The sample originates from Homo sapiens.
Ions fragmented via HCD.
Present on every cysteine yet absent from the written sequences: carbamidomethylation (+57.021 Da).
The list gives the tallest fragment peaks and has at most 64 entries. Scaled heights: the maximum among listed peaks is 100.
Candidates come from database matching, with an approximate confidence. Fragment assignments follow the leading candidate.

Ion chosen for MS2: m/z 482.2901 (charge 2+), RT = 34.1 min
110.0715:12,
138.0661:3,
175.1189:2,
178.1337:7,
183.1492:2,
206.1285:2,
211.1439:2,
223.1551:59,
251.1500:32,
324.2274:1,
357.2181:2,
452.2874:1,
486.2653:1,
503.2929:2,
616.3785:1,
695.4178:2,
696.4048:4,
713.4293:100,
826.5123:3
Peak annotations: 110.0715 (imm H); 175.1189 (y1); 183.1492 (int IP-CO); 211.1439 (int IP); 223.1551 (a2); 251.1500 (b2); 324.2274 (int IPI); 357.2181 (y6++); 452.2874 (int PILQ); 486.2653 (y4-NH3); 503.2929 (y4); 616.3785 (y5); 695.4178 (y6-H2O); 696.4048 (y6-NH3); 713.4293 (y6); 826.5123 (y7)
Call: HIPILQSR
Confidence: secure
Runners-up: none
Chemical formula: C43H74N14O11
Precursor error: -0.5 ppm
Backbone bonds with an ion: 5 of 7
Protein: Nucleoside diphosphate-linked moiety X motif 6 (NUDT6, P53370)
Position in protein: 96-103
Species: Homo sapiens
Measured neutral mass: 962.566 Da
Stretches of unproven order: L5-S7